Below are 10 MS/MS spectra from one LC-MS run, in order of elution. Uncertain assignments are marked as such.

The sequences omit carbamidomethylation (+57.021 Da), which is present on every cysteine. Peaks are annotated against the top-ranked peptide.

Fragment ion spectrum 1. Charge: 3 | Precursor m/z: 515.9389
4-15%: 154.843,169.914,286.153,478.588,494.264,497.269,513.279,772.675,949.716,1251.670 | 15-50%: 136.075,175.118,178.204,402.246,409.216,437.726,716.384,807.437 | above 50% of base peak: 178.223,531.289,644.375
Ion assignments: Y immonium at 136.075, y1 at 175.118, y2-NH3 at 286.153, y3 at 402.246, y4-H2O at 513.279, y4 at 531.289, y5 at 644.375, y6 at 807.437
Leading candidate: (pyro)-QK(gg)KQEYLEVQR
Conf.: 55%
Next best: (pyro)-QKK(gg)QEYLEVQR (45%)
Too few site-determining ions to place the modification firmly.
Protein's organism: Homo sapiens | Observed mass: 1544.795 Da

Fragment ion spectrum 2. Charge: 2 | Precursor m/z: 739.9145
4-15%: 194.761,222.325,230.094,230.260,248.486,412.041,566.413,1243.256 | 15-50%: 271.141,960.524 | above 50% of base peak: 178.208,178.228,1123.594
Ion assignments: y9 at 960.524, y10 at 1123.594
Leading candidate: LK(gg)YALTGDEVKK
Conf.: 60%
Next best: n/a
Observed mass: 1477.814 Da

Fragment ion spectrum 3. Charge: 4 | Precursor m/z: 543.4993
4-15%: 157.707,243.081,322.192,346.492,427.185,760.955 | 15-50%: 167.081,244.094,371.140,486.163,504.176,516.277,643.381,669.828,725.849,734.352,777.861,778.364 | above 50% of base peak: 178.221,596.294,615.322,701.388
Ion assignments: b2-H2O at 243.081, int(QD) at 244.094, b3-H2O at 371.140, b4-H2O at 486.163, b4 at 504.176, y9^2 at 516.277, y10^2 at 596.294, y11^2 at 669.828, y6 at 701.388, y12^2 at 734.352, y13^2 at 777.861, y13^2 M+1 at 778.364
Leading candidate: EMQDLSEFCSDKPK(gg)SGAK
Conf.: 80%
Next best: EMQDLSEFCSDK(gg)PKSGAK (5%)
Too few site-determining ions to place the modification firmly.
Protein's organism: Homo sapiens | Observed mass: 2169.968 Da

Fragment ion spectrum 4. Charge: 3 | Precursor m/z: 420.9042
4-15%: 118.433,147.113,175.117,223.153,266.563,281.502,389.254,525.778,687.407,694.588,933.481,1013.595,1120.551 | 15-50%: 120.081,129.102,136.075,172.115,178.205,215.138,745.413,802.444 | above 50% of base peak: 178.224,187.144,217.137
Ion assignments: b2^2 at 129.102, y1 at 147.113, y7 at 802.444, y8 at 933.481
Leading candidate: KKAMENIGELK
Conf.: 75%
Next best: n/a
Observed mass: 1259.691 Da

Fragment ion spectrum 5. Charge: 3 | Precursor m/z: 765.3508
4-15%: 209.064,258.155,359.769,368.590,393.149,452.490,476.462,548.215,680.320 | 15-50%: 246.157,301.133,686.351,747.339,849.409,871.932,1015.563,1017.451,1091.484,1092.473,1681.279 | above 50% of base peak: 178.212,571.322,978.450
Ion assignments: y2 at 246.157, b2-H2O at 258.155, y5 at 571.322, y6 at 686.351, y7 at 849.409, y8 at 978.450, b8 at 1017.451
Leading candidate: KFYDANYDGK(gg)EYDPVEAR
Conf.: 85%
Next best: n/a
Calculated monoisotopic mass: 2293.0287 Da | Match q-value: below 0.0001 | Protein's organism: Homo sapiens | Observed mass: 2293.031 Da | Residues the ladder does not order: K1-D8, G9-K10, P14-E16, A17-R18

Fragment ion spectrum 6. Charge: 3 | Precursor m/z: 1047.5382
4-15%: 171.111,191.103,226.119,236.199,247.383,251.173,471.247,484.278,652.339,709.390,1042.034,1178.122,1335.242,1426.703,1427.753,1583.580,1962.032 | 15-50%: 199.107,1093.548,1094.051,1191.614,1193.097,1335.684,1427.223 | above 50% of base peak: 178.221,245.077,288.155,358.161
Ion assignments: none
Leading candidate: no confident match
Observed mass: 3139.593 Da

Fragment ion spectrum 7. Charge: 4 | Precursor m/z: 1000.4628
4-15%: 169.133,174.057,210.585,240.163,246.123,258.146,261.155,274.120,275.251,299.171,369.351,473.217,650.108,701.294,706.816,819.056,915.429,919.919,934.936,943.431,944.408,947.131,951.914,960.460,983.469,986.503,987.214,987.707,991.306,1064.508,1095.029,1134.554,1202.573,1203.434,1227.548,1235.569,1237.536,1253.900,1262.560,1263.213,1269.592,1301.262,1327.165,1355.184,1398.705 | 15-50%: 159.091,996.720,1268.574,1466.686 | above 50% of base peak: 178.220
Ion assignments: none
Leading candidate: no reliable match
Observed mass: 3997.822 Da

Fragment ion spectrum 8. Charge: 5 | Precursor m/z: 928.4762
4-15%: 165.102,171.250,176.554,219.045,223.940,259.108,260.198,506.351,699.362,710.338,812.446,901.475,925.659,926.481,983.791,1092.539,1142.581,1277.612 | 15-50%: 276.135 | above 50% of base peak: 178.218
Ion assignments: none
Leading candidate: no confident match
Observed mass: 4637.345 Da

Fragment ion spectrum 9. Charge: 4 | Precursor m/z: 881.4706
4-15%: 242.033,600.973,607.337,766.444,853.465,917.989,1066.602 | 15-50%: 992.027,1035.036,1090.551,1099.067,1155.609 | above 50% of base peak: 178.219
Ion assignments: b10^2 at 607.337, b6 at 766.444, y15^2 at 853.465, y16^2 at 917.989, y18^2 at 1035.036, b9 at 1066.602, y19-NH3^2 at 1090.551, y19^2 at 1099.067, y20^2 at 1155.609
Leading candidate: K(gg)VVDPIVSNFLQSFETAIEHNKEVEPLLGR
Conf.: 60%
Next best: n/a
Observed mass: 3521.853 Da

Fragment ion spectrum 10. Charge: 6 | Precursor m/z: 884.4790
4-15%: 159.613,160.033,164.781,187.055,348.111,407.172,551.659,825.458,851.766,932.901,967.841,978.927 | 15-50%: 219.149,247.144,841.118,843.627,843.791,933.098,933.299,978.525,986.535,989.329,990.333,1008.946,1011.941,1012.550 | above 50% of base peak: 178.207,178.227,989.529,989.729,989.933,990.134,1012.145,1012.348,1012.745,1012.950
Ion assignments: none
Leading candidate: no confident match
Observed mass: 5300.830 Da

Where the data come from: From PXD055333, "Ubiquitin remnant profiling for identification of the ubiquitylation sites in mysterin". The analysed material came from Homo sapiens. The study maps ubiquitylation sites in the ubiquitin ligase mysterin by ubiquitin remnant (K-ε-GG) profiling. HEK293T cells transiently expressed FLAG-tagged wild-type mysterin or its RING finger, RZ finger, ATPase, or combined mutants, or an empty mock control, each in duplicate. Conditions of this sample: strain: HEK293T; material: cells; genotype: mysterin RING finger and RZ finger mutant (H4014N/H4509A) overexpression; extract: K-ε-GG ubiquitin remnant peptide enrichment. Digestion protease: trypsin. Spectra from Orbitrap Fusion Lumos, fragmentation method HCD.